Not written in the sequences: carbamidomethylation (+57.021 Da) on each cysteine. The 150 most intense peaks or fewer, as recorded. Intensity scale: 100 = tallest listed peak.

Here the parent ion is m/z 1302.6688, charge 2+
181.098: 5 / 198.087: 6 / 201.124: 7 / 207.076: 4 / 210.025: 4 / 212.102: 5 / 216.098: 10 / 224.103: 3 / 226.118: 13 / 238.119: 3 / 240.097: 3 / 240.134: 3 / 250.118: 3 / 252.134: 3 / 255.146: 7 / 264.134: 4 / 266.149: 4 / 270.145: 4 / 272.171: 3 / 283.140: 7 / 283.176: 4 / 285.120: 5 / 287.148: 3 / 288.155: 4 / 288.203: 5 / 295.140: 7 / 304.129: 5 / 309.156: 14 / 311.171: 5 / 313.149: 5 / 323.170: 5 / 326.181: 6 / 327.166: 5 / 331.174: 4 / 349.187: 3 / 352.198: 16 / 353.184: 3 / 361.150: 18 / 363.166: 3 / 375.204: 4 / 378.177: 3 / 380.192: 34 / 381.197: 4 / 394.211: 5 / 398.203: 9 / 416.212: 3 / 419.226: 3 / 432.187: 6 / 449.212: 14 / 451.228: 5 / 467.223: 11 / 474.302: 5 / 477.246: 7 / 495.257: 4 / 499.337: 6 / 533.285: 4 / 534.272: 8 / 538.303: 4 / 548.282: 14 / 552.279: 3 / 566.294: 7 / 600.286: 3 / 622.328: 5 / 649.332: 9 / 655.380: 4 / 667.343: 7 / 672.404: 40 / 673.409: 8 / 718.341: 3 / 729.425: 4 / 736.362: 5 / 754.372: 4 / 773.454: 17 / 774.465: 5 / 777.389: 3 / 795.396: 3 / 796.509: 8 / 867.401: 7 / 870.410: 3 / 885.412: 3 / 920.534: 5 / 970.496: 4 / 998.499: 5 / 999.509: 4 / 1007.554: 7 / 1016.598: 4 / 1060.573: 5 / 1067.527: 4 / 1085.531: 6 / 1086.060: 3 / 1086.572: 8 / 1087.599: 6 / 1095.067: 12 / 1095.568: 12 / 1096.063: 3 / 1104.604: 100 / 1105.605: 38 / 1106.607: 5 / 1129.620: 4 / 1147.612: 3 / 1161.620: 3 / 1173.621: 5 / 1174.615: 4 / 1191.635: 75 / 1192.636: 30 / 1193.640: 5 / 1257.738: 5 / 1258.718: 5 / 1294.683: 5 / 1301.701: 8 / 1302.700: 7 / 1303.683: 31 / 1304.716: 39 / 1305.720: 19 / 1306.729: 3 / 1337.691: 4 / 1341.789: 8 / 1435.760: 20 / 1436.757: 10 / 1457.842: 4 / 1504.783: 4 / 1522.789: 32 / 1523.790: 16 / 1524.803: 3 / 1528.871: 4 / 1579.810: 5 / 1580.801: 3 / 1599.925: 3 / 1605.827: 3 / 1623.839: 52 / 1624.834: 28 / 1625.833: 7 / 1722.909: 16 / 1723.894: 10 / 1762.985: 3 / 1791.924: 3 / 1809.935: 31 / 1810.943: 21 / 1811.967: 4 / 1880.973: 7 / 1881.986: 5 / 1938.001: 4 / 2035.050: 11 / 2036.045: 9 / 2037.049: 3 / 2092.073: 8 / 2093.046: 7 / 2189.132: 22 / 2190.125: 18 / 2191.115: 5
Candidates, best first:
- GASLSPGPGASVTSMLSPSFTPTSVIR [almost certain, 99%]
Modified residues: none; Formula: C113H186N30O38S; Theoretical neutral mass: 2603.3265 Da; Error: -1.3 ppm; Intensity explained: 68%; Bonds covered: 19 of 26; Observed mass: 2603.323 Da
Ions assigned:
1104.60 → y(10)+
1191.64 → y(11)+
1623.84 → y(15)+
672.40 → y(6)+
1304.72 → y(12)+
1105.61 → y(10)+ 13C
380.19 → internal PGPGA
1522.79 → y(14)+
1809.94 → y(17)+
1192.64 → y(11)+ 13C
1624.83 → y(15)+ 13C
2189.13 → y(22)+
1810.94 → y(17)+ 13C
1435.76 → y(13)+
1305.72 → y(12)+ 13C
2190.13 → y(22)+ 13C
773.45 → y(7)+
1722.91 → y(16)+
1523.79 → y(14)+ 13C
309.16 → internal PGPG
226.12 → internal PGA
1095.57 → y(22)++ 13C
1095.07 → y(22)++
467.22 → internal PGPGAS
2035.05 → y(20)+
216.10 → b(3)+
1436.76 → y(13)+ 13C
398.20 → b(5)-H2O+
649.33 → b(8)-H2O+
2036.05 → y(20)+ 13C
673.41 → y(6)+ 13C
2092.07 → y(21)+
283.14 → internal GPGA
1625.83 → y(15)+ 13C2
1880.97 → y(18)+
201.12 → internal SL
667.34 → b(8)+
1007.55 → y(9)+
198.09 → b(3)-H2O+
1106.61 → y(10)+ 13C2
288.20 → y(2)+
313.15 → internal PGAS
474.30 → y(4)+
2191.12 → y(22)+ 13C2
1193.64 → y(11)+ 13C2
1173.62 → y(11)-H2O+
311.17 → b(4)-H2O+
1881.99 → y(18)+ 13C
212.10 → internal GPG
655.38 → y(6)-NH3+
495.26 → b(6)-H2O+
381.20 → internal PGPGA 13C
1938.00 → y(19)+
288.16 → internal SLS
1174.62 → y(11)-H2O+ 13C
1504.78 → y(14)-H2O+
270.15 → internal SLS-H2O
1086.06 → y(22)-H2O++
1605.83 → y(15)-H2O+
552.28 → b(7)-H2O+
795.40 → b(10)+
252.13 → internal PGP
1096.06 → y(22)++ 13C2
1524.80 → y(14)+ 13C2
1306.73 → y(12)+ 13C2
777.39 → b(10)-H2O+
416.21 → b(5)+
1791.92 → y(17)-H2O+
2037.05 → y(20)+ 13C2

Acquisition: The sample was taken from Xenopus laevis. Recorded for this sample: material: oocyte lysate, cross-linked, size-exclusion void-volume fractions; time: stage II oocyte. Protease for the digest: trypsin. Which instrument? Q Exactive.